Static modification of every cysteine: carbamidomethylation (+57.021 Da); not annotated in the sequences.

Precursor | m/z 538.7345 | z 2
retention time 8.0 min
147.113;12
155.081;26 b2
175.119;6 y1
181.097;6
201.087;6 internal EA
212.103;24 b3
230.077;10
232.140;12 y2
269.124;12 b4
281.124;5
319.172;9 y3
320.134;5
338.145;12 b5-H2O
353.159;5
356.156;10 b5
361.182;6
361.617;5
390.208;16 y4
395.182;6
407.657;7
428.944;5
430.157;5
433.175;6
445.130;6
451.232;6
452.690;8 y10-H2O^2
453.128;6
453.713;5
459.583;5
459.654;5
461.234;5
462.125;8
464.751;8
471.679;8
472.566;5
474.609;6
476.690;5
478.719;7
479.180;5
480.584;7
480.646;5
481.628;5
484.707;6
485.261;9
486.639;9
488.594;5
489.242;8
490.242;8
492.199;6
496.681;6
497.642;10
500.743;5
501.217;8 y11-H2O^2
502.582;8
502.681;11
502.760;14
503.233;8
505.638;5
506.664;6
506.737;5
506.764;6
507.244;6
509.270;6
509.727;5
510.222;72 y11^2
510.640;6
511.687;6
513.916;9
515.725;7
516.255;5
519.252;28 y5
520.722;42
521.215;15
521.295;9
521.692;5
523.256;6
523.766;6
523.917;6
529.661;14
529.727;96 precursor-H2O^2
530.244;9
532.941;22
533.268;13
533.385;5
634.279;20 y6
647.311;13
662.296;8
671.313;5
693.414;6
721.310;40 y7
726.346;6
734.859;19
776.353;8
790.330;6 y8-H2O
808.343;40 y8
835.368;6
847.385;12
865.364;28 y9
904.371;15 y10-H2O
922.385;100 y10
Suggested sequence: GPGGSSDEASGR 99%
Modifications: none
Formula: C40H65N15O20
Calculated mass: 1075.4530 Da
Precursor error: +1.3 ppm
Matched intensity: 49%
Source protein: Helicase associated domain (Ha2) protein (TGME49_318440, A0A125YMN8)
Further peaks fit a co-eluting peptide: NGGAESAQGER (2+), giving y3 361.18, y4 489.24, y6 647.31, y7 776.35, y8 847.39

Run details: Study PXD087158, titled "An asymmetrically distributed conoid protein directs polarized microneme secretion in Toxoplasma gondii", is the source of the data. The analysed material came from Toxoplasma gondii ME49. Protein cleavage by trypsin.